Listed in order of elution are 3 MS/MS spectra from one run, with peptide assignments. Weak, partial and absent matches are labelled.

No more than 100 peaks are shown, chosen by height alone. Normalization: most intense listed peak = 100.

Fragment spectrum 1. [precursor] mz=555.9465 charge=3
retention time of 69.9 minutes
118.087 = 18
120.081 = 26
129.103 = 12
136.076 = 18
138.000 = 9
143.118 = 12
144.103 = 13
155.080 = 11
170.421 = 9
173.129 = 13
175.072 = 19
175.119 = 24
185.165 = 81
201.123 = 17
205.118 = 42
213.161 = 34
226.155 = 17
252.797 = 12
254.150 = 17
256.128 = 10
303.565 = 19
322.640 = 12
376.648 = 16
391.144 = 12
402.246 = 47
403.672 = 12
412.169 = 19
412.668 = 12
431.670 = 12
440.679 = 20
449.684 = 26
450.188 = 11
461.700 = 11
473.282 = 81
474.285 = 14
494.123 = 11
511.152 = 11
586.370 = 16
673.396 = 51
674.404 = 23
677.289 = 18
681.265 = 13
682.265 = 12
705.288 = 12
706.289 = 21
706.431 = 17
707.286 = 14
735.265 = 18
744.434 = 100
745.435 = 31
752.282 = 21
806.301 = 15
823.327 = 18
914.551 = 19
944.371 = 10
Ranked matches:
1. QC[Trioxidation]SSGLQAVASIAGGIR (fairly high)
Calculated mass: 1664.8152 Da
Share of listed intensity explained: 46%
Bonds covered: 9 of 16
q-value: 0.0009
Stretches of unproven order: Q1-G5, L6-Q7, G14-I16
Annotation: y(1) (175.119) | y(4) (402.246) | y(5) (473.282) | y(6) (586.370) | y(7) (673.396) | y(8) (744.434) | y(10) (914.551) | b(5) (511.152) | b(7) (752.282) | b(8) (823.327) | b(5)-NH3 (494.123) | b(7)-NH3 (735.265) | b(8)-NH3 (806.301) | int(SI-CO) (173.129) | int(SS) (175.072) | int(SI) (201.123) | y(5) isotope (474.285) | y(7) isotope (674.404) | y(8) isotope (745.435)

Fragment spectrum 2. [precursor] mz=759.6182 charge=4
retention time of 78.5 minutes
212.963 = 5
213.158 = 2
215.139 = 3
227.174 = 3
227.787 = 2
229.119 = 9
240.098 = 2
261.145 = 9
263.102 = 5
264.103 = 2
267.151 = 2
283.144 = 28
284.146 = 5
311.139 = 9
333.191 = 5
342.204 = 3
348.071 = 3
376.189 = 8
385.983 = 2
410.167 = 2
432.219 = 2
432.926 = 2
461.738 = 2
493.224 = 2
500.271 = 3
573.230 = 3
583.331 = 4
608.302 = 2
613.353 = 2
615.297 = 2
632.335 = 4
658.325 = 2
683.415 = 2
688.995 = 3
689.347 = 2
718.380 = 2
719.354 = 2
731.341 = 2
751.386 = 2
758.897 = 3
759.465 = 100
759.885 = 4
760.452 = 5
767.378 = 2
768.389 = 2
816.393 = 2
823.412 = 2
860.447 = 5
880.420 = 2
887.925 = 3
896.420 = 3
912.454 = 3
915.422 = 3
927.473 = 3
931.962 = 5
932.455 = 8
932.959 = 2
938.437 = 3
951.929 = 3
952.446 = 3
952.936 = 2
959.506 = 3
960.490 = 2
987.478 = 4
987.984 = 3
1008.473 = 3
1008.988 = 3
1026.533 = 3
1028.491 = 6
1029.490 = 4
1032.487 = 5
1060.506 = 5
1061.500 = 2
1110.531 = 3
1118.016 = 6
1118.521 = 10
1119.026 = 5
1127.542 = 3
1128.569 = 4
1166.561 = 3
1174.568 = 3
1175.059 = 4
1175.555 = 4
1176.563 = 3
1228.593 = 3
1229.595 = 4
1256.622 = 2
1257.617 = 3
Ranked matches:
1. YFFDLLDEQAQQHGISDQDTVHIWK isolated at M+2 (fairly high)
Calculated mass: 3032.4305 Da
Share of listed intensity explained: 30%
Bonds covered: 10 of 24
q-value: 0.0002
Stretches of unproven order: Y1-F2, F3-D4, E8-Q9, A10-I15, S16-D17, Q18-V21, H22-I23, W24-K25
Annotation: y(2) (333.191) | y(4) (583.331) | y(8) (1026.533) | y(10) (1228.593) | y(16)++ (931.962) | y(18)++ (1060.506) | y(19)++ (1118.016) | y(20)++ (1174.568) | b(2) (311.139) | b(4) (573.230) | y(14)-H2O++ (823.412) | y(15)-NH3++ (887.925) | y(17)-NH3++ (987.478) | b(7)-H2O (896.420) | b(16)-NH3++ (938.437) | a(2) (283.144) | int(DLL) (342.204) | int(FFD) (410.167) | a(2) isotope (284.146) | y(17)-NH3++ isotope (987.984) | y(19)++ isotope (1118.521) | y(19)++ 2nd isotope (1119.026) | y(20)++ isotope (1175.059) | y(20)++ 2nd isotope (1175.555) | y(10) isotope (1229.595)

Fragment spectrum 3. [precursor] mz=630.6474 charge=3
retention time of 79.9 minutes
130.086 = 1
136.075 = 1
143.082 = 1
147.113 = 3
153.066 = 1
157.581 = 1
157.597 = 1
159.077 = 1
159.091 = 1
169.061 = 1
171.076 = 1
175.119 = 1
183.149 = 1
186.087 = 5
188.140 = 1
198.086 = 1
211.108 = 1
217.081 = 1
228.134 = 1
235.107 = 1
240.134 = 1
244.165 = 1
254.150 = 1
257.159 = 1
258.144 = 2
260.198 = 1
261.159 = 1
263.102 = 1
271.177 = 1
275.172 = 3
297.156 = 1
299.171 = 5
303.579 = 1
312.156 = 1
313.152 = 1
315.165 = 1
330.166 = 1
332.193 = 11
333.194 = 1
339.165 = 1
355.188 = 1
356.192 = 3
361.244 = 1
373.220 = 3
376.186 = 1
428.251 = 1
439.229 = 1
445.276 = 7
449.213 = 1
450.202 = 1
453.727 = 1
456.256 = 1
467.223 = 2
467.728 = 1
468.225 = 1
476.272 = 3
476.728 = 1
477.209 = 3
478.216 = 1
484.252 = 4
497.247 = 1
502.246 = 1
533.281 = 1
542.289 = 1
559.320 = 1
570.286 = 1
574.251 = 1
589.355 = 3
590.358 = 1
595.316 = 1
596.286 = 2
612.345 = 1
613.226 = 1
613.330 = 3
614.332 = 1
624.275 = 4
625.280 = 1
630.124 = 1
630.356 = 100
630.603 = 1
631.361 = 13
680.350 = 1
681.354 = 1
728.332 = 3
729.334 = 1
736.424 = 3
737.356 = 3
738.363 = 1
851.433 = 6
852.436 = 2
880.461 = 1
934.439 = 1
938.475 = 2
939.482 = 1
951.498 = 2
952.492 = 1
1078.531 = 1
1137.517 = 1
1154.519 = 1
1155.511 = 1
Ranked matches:
1. LN[Ammonia-loss]EHFLNTSDFLDTIK (low)
Annotation: y(1) (147.113) | y(2) (260.198) | y(3) (361.244) | y(4) (476.272) | y(5) (589.355) | y(6) (736.424) | y(8) (938.475) | b(2) (211.108) | b(4) (477.209) | b(5) (624.275) | b(6) (737.356) | b(8)++ (476.728) | b(10) (1154.519) | y(1)-NH3 (130.086) | b(8)-H2O (934.439) | a(3) (312.156) | a(4) (449.213) | a(5) (596.286) | int(LDT) (330.166) | int(DFL) (376.186) | b(4) isotope (478.216) | y(5) isotope (590.358) | b(5) isotope (625.280) | b(6) isotope (738.363) | y(8) isotope (939.482)

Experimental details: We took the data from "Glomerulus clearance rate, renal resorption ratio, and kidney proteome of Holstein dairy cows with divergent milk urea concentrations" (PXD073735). The sample is from Bos taurus. Sample details: strain: German Holstein; material: kidney cortex and medulla; medium: total mixed ration, 15% crude protein. The enzyme used for digestion was trypsin. The mass spectrometer was Q Exactive HF.